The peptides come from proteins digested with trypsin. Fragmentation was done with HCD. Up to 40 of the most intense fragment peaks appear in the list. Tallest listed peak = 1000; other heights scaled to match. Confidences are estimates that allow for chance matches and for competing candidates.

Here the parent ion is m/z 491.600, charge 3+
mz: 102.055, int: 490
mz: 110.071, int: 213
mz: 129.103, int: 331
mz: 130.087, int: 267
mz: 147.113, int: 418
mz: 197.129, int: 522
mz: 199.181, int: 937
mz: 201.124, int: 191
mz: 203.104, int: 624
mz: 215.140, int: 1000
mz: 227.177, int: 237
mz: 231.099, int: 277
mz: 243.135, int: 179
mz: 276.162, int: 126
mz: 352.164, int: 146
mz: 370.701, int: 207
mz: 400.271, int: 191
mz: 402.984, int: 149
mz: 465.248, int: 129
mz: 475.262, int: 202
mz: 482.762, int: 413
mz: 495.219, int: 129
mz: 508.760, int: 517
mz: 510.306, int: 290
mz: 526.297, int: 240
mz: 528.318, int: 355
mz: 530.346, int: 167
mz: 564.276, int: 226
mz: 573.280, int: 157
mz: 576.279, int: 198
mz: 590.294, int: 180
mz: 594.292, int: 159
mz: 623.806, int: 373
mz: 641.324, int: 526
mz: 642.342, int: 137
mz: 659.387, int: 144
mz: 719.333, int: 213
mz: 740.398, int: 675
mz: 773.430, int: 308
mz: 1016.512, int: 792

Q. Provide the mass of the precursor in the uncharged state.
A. Neutral mass: 1471.778 Da; formula: (m/z − 1.00728) × 3.

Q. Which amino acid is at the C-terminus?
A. Residue: lysine (K).

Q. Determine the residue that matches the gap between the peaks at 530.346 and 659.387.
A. For a gap of 129.041, the match is glutamate (E), with residue mass 129.043.

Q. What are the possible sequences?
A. LLTEGGENENLRK 0.90

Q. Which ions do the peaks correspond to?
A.
y1 147.113
y4 530.346
y5 659.387
y6 773.430
y9 1016.512
y9++ 508.760
y10++ 573.280
y11++ 623.806
b2 227.177
y1-H2O 129.103
y1-NH3 130.087
y10-H2O++ 564.276
a2 199.181
Imm-E 102.055

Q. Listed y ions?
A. y1, y4, y5, y6, y9, y10 and y11.

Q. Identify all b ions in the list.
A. b2.

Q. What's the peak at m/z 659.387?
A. You are looking at y5 at m/z 659.387, which corresponds to the last 5 residues (ENLRK), charge 1+.

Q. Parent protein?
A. Mitochondrial division protein 1 (MDV1, P47025), residues 127 to 139.